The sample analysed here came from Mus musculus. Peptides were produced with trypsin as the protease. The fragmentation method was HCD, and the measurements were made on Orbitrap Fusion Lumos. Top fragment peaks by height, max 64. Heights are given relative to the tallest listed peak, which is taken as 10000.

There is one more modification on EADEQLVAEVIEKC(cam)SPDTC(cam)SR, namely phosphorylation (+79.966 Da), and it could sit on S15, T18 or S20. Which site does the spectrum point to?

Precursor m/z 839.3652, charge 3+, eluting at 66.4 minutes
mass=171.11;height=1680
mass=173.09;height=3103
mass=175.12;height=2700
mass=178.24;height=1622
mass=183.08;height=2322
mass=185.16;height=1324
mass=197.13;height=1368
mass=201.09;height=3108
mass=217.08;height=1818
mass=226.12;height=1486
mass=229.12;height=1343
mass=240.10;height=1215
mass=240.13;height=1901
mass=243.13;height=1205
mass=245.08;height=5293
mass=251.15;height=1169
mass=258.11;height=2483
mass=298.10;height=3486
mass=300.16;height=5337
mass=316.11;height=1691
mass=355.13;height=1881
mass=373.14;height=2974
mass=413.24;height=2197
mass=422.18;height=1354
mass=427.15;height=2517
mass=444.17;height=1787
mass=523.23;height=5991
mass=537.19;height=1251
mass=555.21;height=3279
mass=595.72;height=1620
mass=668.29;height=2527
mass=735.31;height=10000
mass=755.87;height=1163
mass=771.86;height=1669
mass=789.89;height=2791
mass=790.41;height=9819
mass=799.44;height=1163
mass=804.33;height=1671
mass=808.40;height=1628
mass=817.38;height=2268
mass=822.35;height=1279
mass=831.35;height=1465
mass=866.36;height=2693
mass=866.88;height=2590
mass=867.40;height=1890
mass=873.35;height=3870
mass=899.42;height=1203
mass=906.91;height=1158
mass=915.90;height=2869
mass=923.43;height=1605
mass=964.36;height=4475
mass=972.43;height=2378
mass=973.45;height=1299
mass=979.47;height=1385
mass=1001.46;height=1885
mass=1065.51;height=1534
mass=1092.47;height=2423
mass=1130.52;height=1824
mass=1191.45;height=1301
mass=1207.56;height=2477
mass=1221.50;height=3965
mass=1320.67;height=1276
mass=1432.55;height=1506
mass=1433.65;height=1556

y_4 at 523.23 and y_6 at 735.31 can be matched with the modification on S15, but not with it on T18. Take y_3 at 422.18, y_4 at 523.23 and y_6 at 735.31: this evidence fits S15 and not S20. The modified site is S15, giving EADEQLVAEVIEKC(cam)S(ph)PDTC(cam)SR.

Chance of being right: 0.99
Interpreted peaks: y_1 = 175.12, y_3 = 422.18, y_4 = 523.23, y_6 = 735.31, y_9^2 = 595.72, y_14^2 = 866.36, y_15^2 = 915.90, y_16^2 = 972.43, b_2 = 201.09, b_3 = 316.11, y_7-H3PO4 = 804.33, y_8-H3PO4 = 964.36, y_10-H3PO4 = 1221.50, y_12-H3PO4 = 1433.65, y_14-H3PO4^2 = 817.38, b_2-H2O = 183.08, b_3-H2O = 298.10, b_4-H2O = 427.15, b_5-H2O = 555.21, b_6-H2O = 668.29, a_2 = 173.09, int(VA) = 171.11, int(DT) = 217.08, int(EV) = 229.12, int(EQ-H2O) = 240.10, int(IE) = 243.13, int(DE) = 245.08, int(EQ) = 258.11, int(VAE) = 300.16, int(DEQ-H2O) = 355.13, int(DEQ) = 373.14, int(LVAE) = 413.24, int(ADEQ) = 444.17